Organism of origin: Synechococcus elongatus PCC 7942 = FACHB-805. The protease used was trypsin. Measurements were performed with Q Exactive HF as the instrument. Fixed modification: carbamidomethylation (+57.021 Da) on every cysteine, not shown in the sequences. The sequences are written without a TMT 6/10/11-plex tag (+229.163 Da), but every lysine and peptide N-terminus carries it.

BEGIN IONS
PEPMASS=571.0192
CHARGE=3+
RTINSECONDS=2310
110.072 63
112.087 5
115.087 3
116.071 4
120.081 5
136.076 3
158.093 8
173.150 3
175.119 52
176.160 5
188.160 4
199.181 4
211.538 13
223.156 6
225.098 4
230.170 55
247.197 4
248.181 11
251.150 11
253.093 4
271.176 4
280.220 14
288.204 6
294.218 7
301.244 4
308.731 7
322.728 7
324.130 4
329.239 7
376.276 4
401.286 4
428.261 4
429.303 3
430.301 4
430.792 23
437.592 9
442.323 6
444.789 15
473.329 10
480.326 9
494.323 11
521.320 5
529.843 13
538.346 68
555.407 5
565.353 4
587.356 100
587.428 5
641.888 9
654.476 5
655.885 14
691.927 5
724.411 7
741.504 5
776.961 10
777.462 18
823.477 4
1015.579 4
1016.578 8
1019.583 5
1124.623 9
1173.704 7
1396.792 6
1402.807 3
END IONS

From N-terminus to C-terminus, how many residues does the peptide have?
11 amino acid residues.

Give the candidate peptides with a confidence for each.
1. KGPFVADHLLR (confidence 0.99)

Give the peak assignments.
immonium H at 110.072; immonium R-NH3 at 112.087; immonium F at 120.081; y1-NH3 at 158.093; y1 at 175.119; int(HL-CO) at 223.156; int(DH-CO) at 225.098; intact tag at 230.170; int(HL) at 251.150; int(DH) at 253.093; y2-NH3 at 271.176; y2 at 288.204; b1^2+ at 294.218; b2^2+ at 322.728; int(ADH) at 324.130; y3 at 401.286; b4^2+ at 444.789; b5^2+ at 494.323; y4-NH3 at 521.320; b6^2+ at 529.843; y4 at 538.346; b7^2+ at 587.356; b1 at 587.428; b8^2+ at 655.885; y6 at 724.411; b3 at 741.504; y7 at 823.477; y10 at 1124.623; b7 at 1173.704

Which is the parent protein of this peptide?
Small ribosomal subunit protein uS19 (rpsS, Q31L11), residues 7 to 17.